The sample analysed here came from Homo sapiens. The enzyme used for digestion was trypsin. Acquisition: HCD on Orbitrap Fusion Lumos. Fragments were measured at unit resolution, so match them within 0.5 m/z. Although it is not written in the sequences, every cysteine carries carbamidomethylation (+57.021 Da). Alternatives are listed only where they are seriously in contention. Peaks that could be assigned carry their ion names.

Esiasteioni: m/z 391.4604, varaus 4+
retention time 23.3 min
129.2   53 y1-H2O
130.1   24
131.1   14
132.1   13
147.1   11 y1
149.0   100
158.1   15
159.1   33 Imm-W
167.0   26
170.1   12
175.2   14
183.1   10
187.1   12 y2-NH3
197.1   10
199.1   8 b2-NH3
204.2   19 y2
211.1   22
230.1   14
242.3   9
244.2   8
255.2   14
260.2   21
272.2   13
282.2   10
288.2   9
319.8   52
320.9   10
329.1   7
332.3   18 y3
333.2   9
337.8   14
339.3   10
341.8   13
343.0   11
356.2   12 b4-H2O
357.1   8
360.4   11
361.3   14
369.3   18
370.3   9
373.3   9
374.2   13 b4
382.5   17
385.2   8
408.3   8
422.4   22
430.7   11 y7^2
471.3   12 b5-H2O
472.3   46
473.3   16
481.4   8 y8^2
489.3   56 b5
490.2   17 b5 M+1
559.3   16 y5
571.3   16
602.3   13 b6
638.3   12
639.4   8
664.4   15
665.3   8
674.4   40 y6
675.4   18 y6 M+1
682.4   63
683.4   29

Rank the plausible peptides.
{"KSASDLTWDNLKGK": "99%"}

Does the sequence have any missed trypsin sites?
Missed after K1 and K12; count 2.

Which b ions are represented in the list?
b4, b5 and b6.